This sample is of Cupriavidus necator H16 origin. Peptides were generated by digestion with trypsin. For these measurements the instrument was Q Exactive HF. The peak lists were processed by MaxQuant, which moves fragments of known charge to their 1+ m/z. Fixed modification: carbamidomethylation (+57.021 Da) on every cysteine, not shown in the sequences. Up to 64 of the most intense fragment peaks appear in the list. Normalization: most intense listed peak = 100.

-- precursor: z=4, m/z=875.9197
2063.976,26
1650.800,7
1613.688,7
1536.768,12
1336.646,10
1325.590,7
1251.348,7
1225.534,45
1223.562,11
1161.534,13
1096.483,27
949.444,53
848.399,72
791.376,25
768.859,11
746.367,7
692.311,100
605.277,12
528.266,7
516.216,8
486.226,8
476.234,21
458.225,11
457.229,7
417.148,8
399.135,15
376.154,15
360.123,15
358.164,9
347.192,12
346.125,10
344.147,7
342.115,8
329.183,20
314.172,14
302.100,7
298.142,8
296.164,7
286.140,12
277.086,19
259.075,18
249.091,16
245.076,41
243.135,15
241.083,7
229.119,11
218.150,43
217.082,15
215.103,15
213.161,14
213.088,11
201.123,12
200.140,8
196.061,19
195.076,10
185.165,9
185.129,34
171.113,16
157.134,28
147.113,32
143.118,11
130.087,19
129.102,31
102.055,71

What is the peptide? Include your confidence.
LAEGDIHTRDDLAELAVDELVEM(+15.99)TGVSEEEAK
Chance of being right: 0.99

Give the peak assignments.
102.055 immonium E
129.102 y1-H2O
130.087 y1-NH3
143.118 internal AV-CO
147.113 y1
157.134 a2
171.113 internal AV
185.129 b2
185.165 internal LV-CO
200.140 y2-H2O
201.123 y2-NH3
213.161 internal LV
215.103 internal VD
217.082 internal SE
218.150 y2
229.119 internal DI
243.135 internal EL
245.076 internal DE
249.091 internal M(+15.99)T
259.075 internal EM(+15.99)-H2O
277.086 internal EM(+15.99)
286.140 internal GDI
296.164 b3-H2O
302.100 internal EGD
314.172 b3
329.183 y3-H2O
344.147 internal DDL
346.125 internal SEE
347.192 y3
358.164 internal DEL
376.154 internal VEM(+15.99)
457.229 internal VDEL
458.225 y4-H2O
476.234 y4
486.226 b5
605.277 y5
692.311 y6
768.859 b14²⁺
791.376 y7
848.399 y8
949.444 y9
1096.483 y10
1161.534 y11-CH4SO
1223.562 b11
1225.534 y11
1336.646 b12
2063.976 b19

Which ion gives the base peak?
The peak at m/z 692.311 is y6: the last 6 residues (SEEEAK), charge 1+.

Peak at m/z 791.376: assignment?
m/z 791.376 is due to y7, that is, the last 7 residues (VSEEEAK), charge 1+.